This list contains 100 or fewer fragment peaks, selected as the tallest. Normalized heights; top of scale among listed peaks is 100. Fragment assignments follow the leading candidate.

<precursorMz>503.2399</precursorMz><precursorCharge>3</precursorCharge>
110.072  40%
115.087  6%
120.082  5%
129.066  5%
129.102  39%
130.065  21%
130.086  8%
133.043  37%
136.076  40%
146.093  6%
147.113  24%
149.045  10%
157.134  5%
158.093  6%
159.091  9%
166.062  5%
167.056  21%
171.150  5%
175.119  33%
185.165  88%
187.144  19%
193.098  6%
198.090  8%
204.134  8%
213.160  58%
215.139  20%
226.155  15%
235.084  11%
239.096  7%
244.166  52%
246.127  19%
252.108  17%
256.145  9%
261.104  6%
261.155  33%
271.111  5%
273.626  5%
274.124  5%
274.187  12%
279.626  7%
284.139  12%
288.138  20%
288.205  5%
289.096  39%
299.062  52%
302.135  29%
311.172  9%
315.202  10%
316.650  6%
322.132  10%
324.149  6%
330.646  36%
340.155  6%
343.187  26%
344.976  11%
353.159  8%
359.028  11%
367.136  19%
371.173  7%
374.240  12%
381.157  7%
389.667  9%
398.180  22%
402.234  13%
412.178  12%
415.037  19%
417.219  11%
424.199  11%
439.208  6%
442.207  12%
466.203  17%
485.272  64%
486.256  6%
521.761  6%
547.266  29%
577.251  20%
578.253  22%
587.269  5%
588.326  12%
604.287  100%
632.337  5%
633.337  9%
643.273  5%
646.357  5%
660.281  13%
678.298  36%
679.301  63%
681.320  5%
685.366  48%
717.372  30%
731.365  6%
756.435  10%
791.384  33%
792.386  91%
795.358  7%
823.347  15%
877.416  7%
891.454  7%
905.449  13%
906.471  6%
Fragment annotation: y1 +K (147.113), y2 +P (244.166), y3 +A (315.202), y4 +S (402.234), y6 +PW (685.366), y6++ (343.187), y8 +GY (905.449), y9++ +H (521.761), b2 +NH (252.108), b3 +D (367.136), b4 +V (466.203), b5++ +H (302.135), b6 +G (660.281), b6++ (330.646), b7 +Y (823.347), b7++ (412.178), y1-H2O (129.102), y1-NH3 (130.086), y2-H2O (226.155), b2-NH3 (235.084), b6-NH3++ (322.132), int(PWS-H2O) (353.159), int(PWS) (371.173), int(PWSA) (442.207), imm(H) (110.072), imm(Y) (136.076), imm(W) (159.091)
Plausible peptides:
1. NHDVHGYPWSAPK - very high, 99%
Formula: C69H94N20O19; Precursor mass error: -1.7 ppm; Bond coverage: 10 of 12; Taxon: Frankia alni; Order not shown by the fragments: N1-H2, P8-W9
Probable co-eluting peptide: LVITC(cam)GNAR (2+, m/z 502.27): y1 (175.119), b2 (213.160), y4 (417.219), y5 (577.251), y6 (678.298), y7 (791.384)

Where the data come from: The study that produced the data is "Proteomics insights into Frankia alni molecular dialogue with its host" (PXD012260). Organism: Frankia alni ACN14a. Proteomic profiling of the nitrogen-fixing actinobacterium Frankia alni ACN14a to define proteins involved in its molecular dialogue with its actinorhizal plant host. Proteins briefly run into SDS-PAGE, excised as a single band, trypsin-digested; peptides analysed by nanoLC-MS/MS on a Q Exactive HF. Conditions of this sample: strain: ACN14a. The sample was digested using trypsin.